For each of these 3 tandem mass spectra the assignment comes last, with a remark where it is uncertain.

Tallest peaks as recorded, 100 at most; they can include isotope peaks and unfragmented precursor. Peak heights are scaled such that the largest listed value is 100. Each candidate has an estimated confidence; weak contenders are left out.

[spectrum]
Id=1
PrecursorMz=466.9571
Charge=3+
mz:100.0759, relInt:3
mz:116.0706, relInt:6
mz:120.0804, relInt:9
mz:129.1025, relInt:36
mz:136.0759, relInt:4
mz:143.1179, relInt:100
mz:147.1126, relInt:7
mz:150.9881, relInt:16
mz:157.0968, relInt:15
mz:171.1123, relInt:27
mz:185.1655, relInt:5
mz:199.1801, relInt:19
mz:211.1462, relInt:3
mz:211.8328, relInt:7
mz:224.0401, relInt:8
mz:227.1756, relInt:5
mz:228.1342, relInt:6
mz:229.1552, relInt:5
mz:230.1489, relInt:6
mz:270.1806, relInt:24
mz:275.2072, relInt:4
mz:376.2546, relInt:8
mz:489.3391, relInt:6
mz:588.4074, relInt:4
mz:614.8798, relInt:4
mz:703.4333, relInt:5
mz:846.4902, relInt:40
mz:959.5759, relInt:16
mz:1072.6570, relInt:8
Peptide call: AVGVLIE(+14.02)DVLTKK (good, 90%)
Monoisotopic mass: 1397.8494 Da; Precursor mass error: +0.1 ppm; Intensity explained: 84%
What each peak is: y1-H2O 129.10, a2 143.12, y1 147.11, int. VG 157.10, b2 171.11, int. LI-CO 199.18, int. LI 227.18, b3 228.13, int. TK 230.15, int. GVL 270.18, y2 275.21, y3 376.25, y4 489.34, y5 588.41, y11^2+ 614.88, y6 703.43, y7 846.49, y8 959.58, y9 1072.66

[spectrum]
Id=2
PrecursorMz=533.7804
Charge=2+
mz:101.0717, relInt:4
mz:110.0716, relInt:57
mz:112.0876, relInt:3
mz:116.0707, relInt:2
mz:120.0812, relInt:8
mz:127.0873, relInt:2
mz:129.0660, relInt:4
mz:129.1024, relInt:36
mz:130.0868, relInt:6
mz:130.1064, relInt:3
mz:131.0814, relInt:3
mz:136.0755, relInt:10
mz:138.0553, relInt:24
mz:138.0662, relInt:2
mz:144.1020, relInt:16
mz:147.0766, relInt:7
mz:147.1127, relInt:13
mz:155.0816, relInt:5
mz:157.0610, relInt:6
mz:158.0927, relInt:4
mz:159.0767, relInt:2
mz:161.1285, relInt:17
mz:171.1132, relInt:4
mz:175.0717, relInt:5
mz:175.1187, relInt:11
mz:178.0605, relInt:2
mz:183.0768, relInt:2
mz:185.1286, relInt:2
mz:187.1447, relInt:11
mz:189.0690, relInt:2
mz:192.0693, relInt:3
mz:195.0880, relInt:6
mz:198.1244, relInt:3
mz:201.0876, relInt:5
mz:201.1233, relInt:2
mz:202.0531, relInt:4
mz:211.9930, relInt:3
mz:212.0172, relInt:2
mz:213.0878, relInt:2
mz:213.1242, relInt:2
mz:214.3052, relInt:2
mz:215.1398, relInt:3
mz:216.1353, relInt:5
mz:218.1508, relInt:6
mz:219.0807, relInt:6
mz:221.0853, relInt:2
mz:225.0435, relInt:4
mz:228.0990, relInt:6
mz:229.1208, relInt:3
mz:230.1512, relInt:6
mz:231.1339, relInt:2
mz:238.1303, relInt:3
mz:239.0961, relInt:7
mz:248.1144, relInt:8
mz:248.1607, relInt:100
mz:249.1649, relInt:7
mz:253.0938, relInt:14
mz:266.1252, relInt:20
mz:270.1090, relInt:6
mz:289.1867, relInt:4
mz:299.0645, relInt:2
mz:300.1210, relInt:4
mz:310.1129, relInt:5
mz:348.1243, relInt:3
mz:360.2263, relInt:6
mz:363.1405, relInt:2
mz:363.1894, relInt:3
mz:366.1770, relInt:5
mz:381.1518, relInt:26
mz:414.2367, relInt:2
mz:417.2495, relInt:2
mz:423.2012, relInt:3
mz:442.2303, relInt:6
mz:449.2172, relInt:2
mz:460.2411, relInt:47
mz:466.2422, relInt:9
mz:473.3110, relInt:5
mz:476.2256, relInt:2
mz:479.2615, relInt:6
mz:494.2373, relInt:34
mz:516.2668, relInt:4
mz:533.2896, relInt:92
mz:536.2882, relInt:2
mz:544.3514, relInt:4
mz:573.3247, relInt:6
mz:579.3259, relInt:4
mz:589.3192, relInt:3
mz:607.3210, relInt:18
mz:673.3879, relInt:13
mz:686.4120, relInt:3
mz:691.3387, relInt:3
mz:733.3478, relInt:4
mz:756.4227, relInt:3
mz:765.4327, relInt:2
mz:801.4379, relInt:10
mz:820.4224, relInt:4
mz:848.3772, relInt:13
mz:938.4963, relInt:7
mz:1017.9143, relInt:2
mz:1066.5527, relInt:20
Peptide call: no confident match

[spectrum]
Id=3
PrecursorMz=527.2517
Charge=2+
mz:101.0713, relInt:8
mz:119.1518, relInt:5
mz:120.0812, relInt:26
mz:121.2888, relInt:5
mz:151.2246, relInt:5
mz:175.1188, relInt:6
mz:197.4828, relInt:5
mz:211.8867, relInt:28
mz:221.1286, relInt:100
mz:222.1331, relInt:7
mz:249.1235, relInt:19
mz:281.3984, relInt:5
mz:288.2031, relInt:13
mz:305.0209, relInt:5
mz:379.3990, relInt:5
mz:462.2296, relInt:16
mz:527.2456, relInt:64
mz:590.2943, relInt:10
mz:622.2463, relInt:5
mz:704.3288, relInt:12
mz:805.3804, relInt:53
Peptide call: TFTNQSGE(+14.02)R (good, 85%); or something unlisted (speculative, 15%)
Monoisotopic mass: 1052.4887 Da; Precursor mass error: +0.2 ppm; Intensity explained: 64%
What each peak is: Imm-Q 101.07, Imm-F 120.08, y1 175.12, a2 221.13, a2 iso1 222.13, b2 249.12, y4 462.23, y5 590.29, y6 704.33, y7 805.38

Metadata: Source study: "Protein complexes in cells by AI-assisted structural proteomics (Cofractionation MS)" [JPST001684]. The material is from Bacillus subtilis subsp. subtilis str. 168. Enzyme used for proteolysis: trypsin. Tandem mass spectra were obtained on Q Exactive.